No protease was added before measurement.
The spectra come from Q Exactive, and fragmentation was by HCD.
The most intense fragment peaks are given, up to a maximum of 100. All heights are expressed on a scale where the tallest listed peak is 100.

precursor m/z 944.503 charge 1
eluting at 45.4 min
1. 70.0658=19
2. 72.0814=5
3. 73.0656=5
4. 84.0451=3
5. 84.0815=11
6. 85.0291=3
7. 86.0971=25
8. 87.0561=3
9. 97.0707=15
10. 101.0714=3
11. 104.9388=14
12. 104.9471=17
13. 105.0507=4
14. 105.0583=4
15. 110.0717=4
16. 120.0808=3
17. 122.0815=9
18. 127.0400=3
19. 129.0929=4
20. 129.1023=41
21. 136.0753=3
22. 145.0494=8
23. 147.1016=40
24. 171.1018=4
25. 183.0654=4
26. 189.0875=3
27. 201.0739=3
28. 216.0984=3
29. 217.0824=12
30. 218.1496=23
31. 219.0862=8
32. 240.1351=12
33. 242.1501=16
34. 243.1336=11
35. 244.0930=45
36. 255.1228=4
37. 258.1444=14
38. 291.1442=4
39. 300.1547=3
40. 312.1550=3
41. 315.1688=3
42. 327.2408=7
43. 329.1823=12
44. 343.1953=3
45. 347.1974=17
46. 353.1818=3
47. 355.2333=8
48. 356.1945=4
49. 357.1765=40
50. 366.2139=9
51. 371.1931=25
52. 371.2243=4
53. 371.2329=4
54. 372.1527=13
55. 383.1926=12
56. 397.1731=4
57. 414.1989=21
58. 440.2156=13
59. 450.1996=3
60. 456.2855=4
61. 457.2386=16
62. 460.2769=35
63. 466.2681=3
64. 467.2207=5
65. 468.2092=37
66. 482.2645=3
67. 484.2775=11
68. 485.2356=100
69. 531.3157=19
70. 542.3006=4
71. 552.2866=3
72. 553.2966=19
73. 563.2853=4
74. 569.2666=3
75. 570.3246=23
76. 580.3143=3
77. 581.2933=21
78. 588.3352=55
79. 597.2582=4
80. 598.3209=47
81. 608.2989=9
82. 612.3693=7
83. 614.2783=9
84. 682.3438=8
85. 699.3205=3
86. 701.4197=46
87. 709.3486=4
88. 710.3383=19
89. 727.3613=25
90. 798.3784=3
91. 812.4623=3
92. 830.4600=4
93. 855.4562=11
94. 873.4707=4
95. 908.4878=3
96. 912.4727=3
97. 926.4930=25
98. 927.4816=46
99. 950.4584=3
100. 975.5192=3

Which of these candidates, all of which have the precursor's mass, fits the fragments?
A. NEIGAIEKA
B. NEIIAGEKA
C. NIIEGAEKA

A - NEIGAIEKA. Looking at matched b and y ions, we get 13 for A, 10 for B and 6 for C.

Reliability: 0.99
Fragment ions: y2 = 218.1496 | y4 = 460.2769 | y5 = 531.3157 | y6 = 588.3352 | y7 = 701.4197 | y8 = 830.4600 | b2 = 244.0930 | b3 = 357.1765 | b4 = 414.1989 | b5 = 485.2356 | b6 = 598.3209 | b7 = 727.3613 | b8 = 855.4562 | y6-18 = 570.3246 | b4-17 = 397.1731 | b5-18 = 467.2207 | b5-17 = 468.2092 | b6-18 = 580.3143 | b6-17 = 581.2933 | b7-18 = 709.3486 | b7-17 = 710.3383 | a1 = 87.0561 | a2 = 216.0984 | a3 = 329.1823 | a5 = 457.2386 | p-18 = 926.4930 | p-17 = 927.4816 | int(EK-18) = 240.1351 | int(IGA) = 242.1501 | int(EI) = 243.1336 | int(EK) = 258.1444 | int(EIG) = 300.1547 | int(IGAI) = 355.2333 | int(EIGA) = 371.1931 | E-18 immonium = 84.0451 | K-17 immonium = 84.0815 | L/I immonium = 86.0971